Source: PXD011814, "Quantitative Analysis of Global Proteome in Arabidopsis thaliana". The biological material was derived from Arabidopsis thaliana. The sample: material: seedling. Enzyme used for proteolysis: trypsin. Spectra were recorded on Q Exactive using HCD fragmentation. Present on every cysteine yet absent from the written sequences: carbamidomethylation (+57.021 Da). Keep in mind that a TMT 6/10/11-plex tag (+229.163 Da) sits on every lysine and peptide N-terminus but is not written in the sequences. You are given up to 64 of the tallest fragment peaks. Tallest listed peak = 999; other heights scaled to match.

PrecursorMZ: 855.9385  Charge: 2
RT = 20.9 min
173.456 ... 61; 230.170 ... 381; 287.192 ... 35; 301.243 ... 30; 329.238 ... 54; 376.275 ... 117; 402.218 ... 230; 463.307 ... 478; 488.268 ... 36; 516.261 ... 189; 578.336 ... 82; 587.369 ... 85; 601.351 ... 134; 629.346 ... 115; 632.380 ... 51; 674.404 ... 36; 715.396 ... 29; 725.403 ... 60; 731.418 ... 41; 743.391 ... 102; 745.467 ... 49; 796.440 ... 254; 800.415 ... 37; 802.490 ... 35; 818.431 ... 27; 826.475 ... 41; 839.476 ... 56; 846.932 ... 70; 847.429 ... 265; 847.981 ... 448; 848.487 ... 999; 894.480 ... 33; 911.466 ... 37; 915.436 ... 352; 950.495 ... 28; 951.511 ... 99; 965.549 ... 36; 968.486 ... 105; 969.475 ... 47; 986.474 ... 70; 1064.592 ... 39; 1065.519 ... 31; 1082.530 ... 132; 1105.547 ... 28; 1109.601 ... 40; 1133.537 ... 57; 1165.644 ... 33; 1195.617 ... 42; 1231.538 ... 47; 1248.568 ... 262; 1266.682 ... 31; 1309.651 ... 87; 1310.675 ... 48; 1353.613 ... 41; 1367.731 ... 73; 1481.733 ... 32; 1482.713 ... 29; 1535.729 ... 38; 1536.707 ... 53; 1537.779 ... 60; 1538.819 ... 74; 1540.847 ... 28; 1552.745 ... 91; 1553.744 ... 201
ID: GDNINGDAFDSK (prob. 99%)
Calculated mass: 1709.8626 Da; Matched intensity: 55%; Cleavages seen: 11 of 11; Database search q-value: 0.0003; Order not fixed by the main ion series: none
Annotated peaks: 230.170 -> whole tag, 287.192 -> b1, 376.275 -> y1, 402.218 -> b2, 463.307 -> y2, 488.268 -> a3, 516.261 -> b3, 578.336 -> y3, 601.351 -> a4, 629.346 -> b4, 715.396 -> a5, 725.403 -> y4, 743.391 -> b5, 796.440 -> y5, 800.415 -> b6, 846.932 -> precursor-H2O++, 847.429 -> precursor-NH3++, 911.466 -> y6, 915.436 -> b7, 968.486 -> y7, 986.474 -> b8, 1082.530 -> y8, 1105.547 -> a9, 1133.537 -> b9, 1195.617 -> y9, 1231.538 -> b10-NH3, 1248.568 -> b10, 1309.651 -> y10